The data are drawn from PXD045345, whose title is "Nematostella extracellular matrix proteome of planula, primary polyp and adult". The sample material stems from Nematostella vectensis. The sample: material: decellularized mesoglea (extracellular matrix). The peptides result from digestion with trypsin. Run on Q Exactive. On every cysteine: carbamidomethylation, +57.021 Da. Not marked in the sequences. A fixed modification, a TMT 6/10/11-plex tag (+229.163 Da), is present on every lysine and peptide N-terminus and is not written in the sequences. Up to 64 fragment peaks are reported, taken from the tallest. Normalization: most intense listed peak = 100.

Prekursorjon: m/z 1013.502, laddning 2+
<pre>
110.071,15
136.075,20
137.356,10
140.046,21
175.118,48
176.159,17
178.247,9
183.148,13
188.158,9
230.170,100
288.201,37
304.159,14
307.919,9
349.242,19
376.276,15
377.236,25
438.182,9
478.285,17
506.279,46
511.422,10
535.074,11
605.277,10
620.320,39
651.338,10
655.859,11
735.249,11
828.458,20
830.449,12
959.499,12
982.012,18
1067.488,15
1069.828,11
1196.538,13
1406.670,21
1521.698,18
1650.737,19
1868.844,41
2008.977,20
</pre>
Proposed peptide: FENPLEASQ[Deamidated]EAYELR
Reliability: fairly high, 95%
Formula: C87[13C]4H137N20[15N]O31
Explained intensity: 56%
Bonds covered: 8 of 14
Neutral mass: 2024.989 Da
Fragment ions: 175.12 is y1, 288.20 is y2, 651.34 is y5, 1067.49 is y9, 1196.54 is y10, 1406.67 is y12, 377.24 is b1, 506.28 is b2, 620.32 is b3, 830.45 is b5, 959.50 is b6, 349.24 is a1, 478.29 is a2, 136.08 is immonium Y, 230.17 is tag ion